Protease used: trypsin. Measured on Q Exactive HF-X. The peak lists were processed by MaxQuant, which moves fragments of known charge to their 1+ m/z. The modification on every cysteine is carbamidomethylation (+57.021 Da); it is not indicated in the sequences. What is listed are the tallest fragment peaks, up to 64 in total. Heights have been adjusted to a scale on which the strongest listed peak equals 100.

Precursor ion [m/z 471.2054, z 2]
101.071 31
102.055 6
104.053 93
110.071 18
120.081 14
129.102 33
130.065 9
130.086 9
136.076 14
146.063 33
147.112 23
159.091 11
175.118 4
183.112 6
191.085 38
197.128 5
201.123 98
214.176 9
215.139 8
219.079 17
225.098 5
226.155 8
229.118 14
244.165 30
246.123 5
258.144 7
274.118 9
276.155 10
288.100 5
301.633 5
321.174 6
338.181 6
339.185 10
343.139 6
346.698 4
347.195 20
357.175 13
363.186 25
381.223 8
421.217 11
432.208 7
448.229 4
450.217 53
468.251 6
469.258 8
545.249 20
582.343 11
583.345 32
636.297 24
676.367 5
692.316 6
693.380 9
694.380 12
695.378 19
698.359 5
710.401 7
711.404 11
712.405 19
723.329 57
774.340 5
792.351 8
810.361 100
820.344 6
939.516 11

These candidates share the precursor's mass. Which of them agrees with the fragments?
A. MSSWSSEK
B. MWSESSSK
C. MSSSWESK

A; MSSWSSEK. How many b and y ions does each candidate match? 8 for A, 3 for B and 6 for C.

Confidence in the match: 99%
Annotated peaks: [(147.112, "y1"), (276.155, "y2"), (363.186, "y3"), (450.217, "y4"), (636.297, "y5"), (723.329, "y6"), (810.361, "y7"), (219.079, "b2"), (129.102, "y1-H2O"), (130.086, "y1-NH3"), (258.144, "y2-H2O"), (432.208, "y4-H2O"), (792.351, "y7-H2O"), (288.100, "b3-H2O"), (191.085, "a2"), (246.123, "SW-CO internal"), (274.118, "SW internal"), (102.055, "imm(E)"), (104.053, "imm(M)"), (159.091, "imm(W)")]